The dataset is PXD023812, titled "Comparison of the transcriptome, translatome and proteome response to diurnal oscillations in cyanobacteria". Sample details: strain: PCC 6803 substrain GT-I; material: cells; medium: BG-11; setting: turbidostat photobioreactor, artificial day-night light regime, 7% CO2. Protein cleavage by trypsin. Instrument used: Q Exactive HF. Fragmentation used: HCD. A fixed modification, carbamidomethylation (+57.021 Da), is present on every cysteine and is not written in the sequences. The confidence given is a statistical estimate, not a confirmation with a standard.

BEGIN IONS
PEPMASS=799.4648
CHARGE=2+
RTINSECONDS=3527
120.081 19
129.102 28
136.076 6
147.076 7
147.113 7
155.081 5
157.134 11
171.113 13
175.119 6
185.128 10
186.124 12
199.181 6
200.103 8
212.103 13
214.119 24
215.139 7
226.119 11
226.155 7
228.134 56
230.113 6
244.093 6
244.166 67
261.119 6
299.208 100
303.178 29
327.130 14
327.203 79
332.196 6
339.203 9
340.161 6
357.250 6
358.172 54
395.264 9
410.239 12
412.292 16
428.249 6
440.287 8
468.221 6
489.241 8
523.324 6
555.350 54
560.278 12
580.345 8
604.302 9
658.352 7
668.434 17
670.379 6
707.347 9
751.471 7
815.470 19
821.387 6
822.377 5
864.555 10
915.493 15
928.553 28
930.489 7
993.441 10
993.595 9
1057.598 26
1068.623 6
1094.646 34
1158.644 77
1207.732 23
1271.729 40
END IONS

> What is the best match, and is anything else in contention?
- IGGVITELM(+15.99)LPTLPK (confidence 99%)

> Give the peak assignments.
129.102 [y1-H2O]; 147.113 [y1]; 171.113 [b2]; 214.119 [internal-GGV]; 215.139 [internal-IT]; 226.155 [y2-H2O]; 228.134 [b3]; 244.166 [y2]; 299.208 [a4]; 327.203 [b4]; 357.250 [y3]; 412.292 [a5]; 440.287 [b5]; 523.324 [b6-H2O]; 555.350 [y5]; 668.434 [y6]; 670.379 [b7]; 751.471 [y7-CH4SO]; 815.470 [y7]; 864.555 [y8-CH4SO]; 928.553 [y8]; 930.489 [b9]; 993.595 [y9-CH4SO]; 1057.598 [y9]; 1094.646 [y10-CH4SO]; 1158.644 [y10]; 1207.732 [y11-CH4SO]; 1271.729 [y11]

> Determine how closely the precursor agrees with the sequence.
The calculated m/z comes out at 799.4653, for an error of -0.6 ppm.